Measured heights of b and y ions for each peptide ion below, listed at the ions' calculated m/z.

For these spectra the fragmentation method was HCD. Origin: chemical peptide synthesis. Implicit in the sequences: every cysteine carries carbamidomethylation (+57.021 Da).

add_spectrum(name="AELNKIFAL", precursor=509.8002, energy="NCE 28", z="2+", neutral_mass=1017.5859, mzs=[132.10, 201.09, 203.14, 314.17, 350.21, 408.73, 409.76, 428.21, 444.25, 463.29, 474.28, 556.31, 591.39, 669.39, 705.43, 816.46, 818.51, 887.50, 947.56], intensities=[579, 999, 486, 103, 76, 25, 106, 57, 27, 26, 12, 113, 149, 340, 489, 475, 784, 406, 30], ion=["y1", "b2", "y2", "b3", "y3", "b7++", "y7++", "b4", "b8++", "y4", "y8++", "b5", "y5", "b6", "y6", "b7", "y7", "b8", "y8"])

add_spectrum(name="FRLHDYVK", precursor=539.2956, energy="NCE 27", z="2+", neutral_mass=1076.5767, mzs=[147.11, 246.18, 304.18, 335.18, 409.24, 416.71, 466.24, 524.27, 554.32, 661.33, 669.35, 774.41, 832.41, 931.48], intensities=[660, 237, 52, 218, 560, 820, 429, 106, 131, 40, 999, 66, 453, 776], ion=["y1", "y2", "b2", "b5++", "y3", "b6++", "b7++", "y4", "b4", "y5", "b5", "y6", "b6", "b7"])

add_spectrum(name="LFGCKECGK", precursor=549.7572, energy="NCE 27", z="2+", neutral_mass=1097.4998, mzs=[147.11, 204.13, 261.16, 318.18, 364.16, 391.17, 419.68, 478.21, 493.21, 493.22, 606.31, 621.30, 735.35, 781.33, 838.35, 895.38, 952.40, 985.42], intensities=[32, 48, 191, 39, 90, 35, 420, 18, 999, 999, 18, 84, 49, 72, 825, 27, 22, 118], ion=["y1", "y2", "b2", "b3", "y3", "y6++", "y7++", "b4", "y4", "y8++", "b5", "y5", "b6", "y6", "y7", "b7", "b8", "y8"])

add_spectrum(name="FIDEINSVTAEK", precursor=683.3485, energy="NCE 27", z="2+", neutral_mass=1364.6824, mzs=[147.11, 261.16, 276.16, 347.19, 376.19, 431.24, 448.24, 495.76, 505.23, 547.31, 553.27, 609.81, 618.31, 634.34, 732.36, 748.38, 819.39, 861.47, 918.46, 990.51, 1019.50, 1090.54, 1105.54, 1218.62], intensities=[26, 279, 22, 47, 136, 4, 110, 2, 155, 32, 9, 22, 38, 79, 10, 356, 5, 202, 4, 142, 2, 2, 999, 41], ion=["y1", "b2", "y2", "y3", "b3", "y8++", "y4", "y9++", "b4", "y5", "y10++", "y11++", "b5", "y6", "b6", "y7", "b7", "y8", "b8", "y9", "b9", "b10", "y10", "y11"])

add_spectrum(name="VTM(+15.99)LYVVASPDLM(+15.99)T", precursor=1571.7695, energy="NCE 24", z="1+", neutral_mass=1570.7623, mzs=[267.10, 348.16, 380.18, 461.24, 592.26, 624.31, 679.30, 723.37, 750.33, 822.44, 849.40, 893.48, 948.47, 980.51, 1077.56, 1111.53, 1192.59, 1224.62, 1305.68, 1371.65, 1452.71], intensities=[35, 17, 26, 42, 999, 198, 892, 515, 497, 594, 534, 605, 178, 941, 12, 72, 39, 21, 203, 18, 203], ion=["y2", "b3", "y3", "b4", "y5", "b5", "y6", "b6", "y7", "b7", "y8", "b8", "y9", "b9", "b10", "y10", "b11", "y11", "b12", "y12", "b13"])

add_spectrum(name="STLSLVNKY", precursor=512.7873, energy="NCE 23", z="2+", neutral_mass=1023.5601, mzs=[182.08, 189.09, 302.17, 310.18, 389.20, 418.75, 422.25, 424.22, 469.27, 502.29, 523.29, 601.36, 636.37, 715.40, 723.40, 836.49, 843.49, 937.54], intensities=[311, 442, 76, 99, 149, 265, 83, 230, 32, 86, 449, 95, 307, 36, 999, 764, 135, 19], ion=["y1", "b2", "b3", "y2", "b4", "y7++", "b8++", "y3", "y8++", "b5", "y4", "b6", "y5", "b7", "y6", "y7", "b8", "y8"])